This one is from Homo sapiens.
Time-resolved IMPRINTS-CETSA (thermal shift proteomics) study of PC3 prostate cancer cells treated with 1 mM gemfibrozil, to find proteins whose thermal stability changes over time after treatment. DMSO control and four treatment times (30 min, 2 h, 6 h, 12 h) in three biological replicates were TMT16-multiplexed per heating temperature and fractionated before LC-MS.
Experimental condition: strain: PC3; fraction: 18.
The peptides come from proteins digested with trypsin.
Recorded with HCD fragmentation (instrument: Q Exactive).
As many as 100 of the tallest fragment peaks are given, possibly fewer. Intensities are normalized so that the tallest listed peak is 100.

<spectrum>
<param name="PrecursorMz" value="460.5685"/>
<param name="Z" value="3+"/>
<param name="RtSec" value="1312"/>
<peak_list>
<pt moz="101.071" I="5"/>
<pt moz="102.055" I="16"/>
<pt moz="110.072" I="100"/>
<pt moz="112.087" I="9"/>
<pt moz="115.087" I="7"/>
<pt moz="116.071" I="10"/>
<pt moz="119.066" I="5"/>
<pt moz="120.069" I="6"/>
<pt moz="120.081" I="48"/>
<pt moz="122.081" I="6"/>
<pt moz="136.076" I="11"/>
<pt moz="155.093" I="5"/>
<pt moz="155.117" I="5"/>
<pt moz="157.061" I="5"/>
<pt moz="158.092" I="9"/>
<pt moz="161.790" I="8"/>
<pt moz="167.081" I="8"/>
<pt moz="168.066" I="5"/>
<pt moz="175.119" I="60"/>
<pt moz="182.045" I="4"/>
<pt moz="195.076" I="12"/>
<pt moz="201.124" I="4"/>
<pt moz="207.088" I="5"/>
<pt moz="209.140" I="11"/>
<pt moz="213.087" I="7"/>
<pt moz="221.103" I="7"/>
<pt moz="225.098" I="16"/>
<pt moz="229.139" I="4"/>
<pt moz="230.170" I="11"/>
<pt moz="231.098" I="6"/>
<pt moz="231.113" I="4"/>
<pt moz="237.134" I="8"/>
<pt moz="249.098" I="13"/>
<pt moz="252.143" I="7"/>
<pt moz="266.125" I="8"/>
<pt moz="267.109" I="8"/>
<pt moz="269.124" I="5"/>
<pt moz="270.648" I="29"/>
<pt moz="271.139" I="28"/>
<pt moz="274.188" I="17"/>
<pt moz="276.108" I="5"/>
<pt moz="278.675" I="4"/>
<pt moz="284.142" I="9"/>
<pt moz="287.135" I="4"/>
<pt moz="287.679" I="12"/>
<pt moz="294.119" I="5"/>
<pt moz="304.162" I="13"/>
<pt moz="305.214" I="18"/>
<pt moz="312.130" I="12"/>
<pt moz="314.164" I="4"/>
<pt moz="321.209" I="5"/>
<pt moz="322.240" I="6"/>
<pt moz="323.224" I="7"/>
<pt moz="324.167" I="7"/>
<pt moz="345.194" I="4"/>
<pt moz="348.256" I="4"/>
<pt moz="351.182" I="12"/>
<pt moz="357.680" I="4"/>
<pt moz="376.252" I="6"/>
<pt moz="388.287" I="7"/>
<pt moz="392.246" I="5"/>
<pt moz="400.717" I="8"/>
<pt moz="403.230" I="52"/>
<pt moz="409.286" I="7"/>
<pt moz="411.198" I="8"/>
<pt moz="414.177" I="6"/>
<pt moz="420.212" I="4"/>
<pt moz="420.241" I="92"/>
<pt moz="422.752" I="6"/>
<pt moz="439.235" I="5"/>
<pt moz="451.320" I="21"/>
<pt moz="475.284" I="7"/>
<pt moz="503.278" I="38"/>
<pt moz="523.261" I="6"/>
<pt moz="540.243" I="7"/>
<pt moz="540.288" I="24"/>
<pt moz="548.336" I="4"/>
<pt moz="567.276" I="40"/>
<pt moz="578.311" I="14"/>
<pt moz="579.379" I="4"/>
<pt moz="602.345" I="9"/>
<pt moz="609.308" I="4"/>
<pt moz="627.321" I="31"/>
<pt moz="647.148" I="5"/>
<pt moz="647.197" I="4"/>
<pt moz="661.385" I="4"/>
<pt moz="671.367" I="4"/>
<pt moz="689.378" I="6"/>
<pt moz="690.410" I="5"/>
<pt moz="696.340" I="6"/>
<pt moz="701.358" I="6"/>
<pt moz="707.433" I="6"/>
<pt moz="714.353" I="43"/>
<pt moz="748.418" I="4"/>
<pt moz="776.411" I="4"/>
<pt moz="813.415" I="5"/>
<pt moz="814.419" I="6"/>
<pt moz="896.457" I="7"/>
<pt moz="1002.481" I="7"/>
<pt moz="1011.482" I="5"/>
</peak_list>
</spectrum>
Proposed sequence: [TMTpro]-DM[Oxidation]VSSHVER (99%)
Molecular formula: C50[13C]7H95N15[15N]2O20S | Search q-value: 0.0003 | Source protein: AFG2-interacting ribosome maturation factor (AIRIM, Q9NX04) | Organism: Homo sapiens
Interpreted peaks:
102.055	immonium E
110.072	immonium H
112.087	immonium R-NH3
158.092	y1-NH3
175.119	y1
207.088	int(SH-H2O)
209.140	int(HV-CO)
225.098	int(SH)
237.134	int(HV)
270.648	y4^2
287.135	y2-NH3
294.119	int(SSH-H2O)
304.162	y2
305.214	cleaved tag
312.130	int(SSH)
314.164	y5^2
324.167	int(SHV)
357.680	y6^2
392.246	a1
403.230	y3
411.198	int(VSSH)
420.241	b1
439.235	p-CH4SO^3
503.278	b2-CH4SO
523.261	y4-NH3
540.288	y4
567.276	b2
602.345	b3-CH4SO
609.308	y5-H2O
627.321	y5
689.378	b4-CH4SO
696.340	y6-H2O
714.353	y6
776.411	b5-CH4SO
813.415	y7
814.419	y7+i
896.457	y8-CH4SO